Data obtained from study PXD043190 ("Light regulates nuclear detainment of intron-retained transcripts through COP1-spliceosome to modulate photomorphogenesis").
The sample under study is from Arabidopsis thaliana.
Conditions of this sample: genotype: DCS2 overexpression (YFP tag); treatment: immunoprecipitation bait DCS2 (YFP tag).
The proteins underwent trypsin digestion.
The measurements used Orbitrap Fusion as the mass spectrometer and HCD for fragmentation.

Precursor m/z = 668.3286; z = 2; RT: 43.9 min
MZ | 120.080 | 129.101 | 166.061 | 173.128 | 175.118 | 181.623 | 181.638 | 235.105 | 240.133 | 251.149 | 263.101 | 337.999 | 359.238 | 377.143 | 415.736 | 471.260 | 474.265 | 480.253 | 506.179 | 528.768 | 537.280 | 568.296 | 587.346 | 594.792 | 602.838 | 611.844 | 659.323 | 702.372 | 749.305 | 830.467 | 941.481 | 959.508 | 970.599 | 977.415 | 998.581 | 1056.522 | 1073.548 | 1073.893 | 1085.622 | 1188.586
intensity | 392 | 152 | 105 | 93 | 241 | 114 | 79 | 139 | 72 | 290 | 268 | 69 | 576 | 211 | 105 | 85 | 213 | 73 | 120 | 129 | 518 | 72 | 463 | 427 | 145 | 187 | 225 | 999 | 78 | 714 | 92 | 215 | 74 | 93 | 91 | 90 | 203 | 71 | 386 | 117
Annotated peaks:
y1 +R	175.12
y3 +AI	359.24
y4 +D	474.27
y5 +L	587.35
y6 +D	702.37
y7 +K	830.47
y7++	415.74
y8 +E	959.51
y8++	480.25
y9 +N	1073.55
y9++	537.28
y10 +D	1188.59
y10++	594.79
b2 +FD	263.10
b3 +N	377.14
b4 +E	506.18
b6 +KD	749.31
b8 +LD	977.42
y9-NH3	1056.52
y9-NH3++	528.77
a2	235.11
parent-H2O++	659.32
immonium F	120.08
Candidate sequences:
#1 FDNEKDLDAIR: confident, 99%
Modifications: none | Molecular formula: C57H90N16O21 | Calculated monoisotopic mass: 1334.6466 Da | Precursor mass error: -3.0 ppm | Cleavages seen: 9 of 10 | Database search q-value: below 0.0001